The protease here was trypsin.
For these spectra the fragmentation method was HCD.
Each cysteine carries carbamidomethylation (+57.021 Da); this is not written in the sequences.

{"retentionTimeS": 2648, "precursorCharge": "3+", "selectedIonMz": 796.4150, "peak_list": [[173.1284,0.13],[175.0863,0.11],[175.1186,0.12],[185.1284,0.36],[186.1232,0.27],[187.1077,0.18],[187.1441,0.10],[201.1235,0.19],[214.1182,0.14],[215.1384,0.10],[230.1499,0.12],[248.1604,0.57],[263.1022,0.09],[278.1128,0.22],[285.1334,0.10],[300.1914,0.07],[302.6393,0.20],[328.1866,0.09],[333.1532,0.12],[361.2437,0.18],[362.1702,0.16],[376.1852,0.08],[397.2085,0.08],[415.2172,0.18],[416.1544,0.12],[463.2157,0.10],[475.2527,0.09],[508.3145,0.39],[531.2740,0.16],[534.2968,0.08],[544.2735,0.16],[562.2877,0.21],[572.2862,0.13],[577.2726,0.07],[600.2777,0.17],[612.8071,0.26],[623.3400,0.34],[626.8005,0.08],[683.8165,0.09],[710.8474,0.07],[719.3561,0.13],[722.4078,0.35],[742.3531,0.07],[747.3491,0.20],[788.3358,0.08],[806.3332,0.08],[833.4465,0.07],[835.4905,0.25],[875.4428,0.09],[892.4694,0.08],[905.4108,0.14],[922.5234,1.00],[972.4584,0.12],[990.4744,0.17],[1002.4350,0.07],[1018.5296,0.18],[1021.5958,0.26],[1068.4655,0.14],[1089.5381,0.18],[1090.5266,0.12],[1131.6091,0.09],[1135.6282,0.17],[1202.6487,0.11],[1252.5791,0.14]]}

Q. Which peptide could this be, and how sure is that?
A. AIYDHFKDVYNVSLVDFITK
Certainty: 0.99

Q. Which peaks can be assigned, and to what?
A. {"248.1604": "y2", "361.2437": "y3", "508.3145": "y4", "623.3400": "y5", "722.4078": "y6", "835.4905": "y7", "922.5234": "y8", "1021.5958": "y9", "1135.6282": "y10", "185.1284": "b2", "463.2157": "b4", "600.2777": "b5", "747.3491": "b6", "875.4428": "b7", "990.4744": "b8", "1089.5381": "b9", "626.8005": "b10²⁺", "683.8165": "b11²⁺", "230.1499": "y2-H2O", "972.4584": "b8-H2O", "572.2862": "a5", "719.3561": "a6", "173.1284": "int. SL-CO", "186.1232": "int. NV-CO", "187.1077": "int. VS", "187.1441": "int. IT-CO", "201.1235": "int. SL", "214.1182": "int. NV", "215.1384": "int. IT", "263.1022": "int. DF", "278.1128": "int. YN", "285.1334": "int. HF", "300.1914": "int. VSL", "328.1866": "int. LVD", "362.1702": "int. VDF", "376.1852": "int. DFI", "415.2172": "int. SLVD", "416.1544": "int. YDH", "475.2527": "int. LVDF"}

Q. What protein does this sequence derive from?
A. Annexin (EmuJ_000041300, A0A087VX61), residues 220 to 239.

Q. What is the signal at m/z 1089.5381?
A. The peak at m/z 1089.5381 is the ion b9, which here means the first 9 residues (AIYDHFKDV), charge 1+.

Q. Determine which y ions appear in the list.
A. y2, y3, y4, y5, y6, y7, y8, y9 and y10.

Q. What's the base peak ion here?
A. The signal at m/z 922.5234 corresponds to y8, namely the last 8 residues (SLVDFITK), charge 1+.